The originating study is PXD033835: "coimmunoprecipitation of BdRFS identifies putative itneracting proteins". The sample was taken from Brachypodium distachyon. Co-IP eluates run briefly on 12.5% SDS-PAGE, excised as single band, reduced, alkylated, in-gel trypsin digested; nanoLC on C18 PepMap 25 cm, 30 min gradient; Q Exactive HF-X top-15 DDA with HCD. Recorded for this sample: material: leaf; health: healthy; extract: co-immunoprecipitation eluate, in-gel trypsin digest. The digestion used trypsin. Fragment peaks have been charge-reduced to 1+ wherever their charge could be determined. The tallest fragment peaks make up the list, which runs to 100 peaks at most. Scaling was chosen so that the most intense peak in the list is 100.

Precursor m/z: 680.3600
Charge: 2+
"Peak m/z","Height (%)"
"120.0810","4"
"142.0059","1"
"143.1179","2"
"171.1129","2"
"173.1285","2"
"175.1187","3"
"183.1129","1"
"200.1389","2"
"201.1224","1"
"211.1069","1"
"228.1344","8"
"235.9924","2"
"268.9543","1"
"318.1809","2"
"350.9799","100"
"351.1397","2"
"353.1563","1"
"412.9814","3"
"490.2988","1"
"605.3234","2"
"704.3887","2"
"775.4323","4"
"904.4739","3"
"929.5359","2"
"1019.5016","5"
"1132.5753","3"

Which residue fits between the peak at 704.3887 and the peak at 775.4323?
Observed difference: 71.0436. Matching residue: alanine (A). Residue mass: 71.0371.

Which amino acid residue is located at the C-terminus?
It is arginine (R).

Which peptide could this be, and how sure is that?
LNLDEAVDTLTR
Estimated confidence: 99%

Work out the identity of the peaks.
ion	m/z
y1	175.1187
y4	490.2988
y5	605.3234
y6	704.3887
y7	775.4323
y8	904.4739
y9	1019.5016
y10	1132.5753
b2	228.1344
b2-NH3	211.1069
a2	200.1389

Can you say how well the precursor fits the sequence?
The error is +0.9 ppm relative to the theoretical m/z of 680.3594.

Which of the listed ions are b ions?
b2.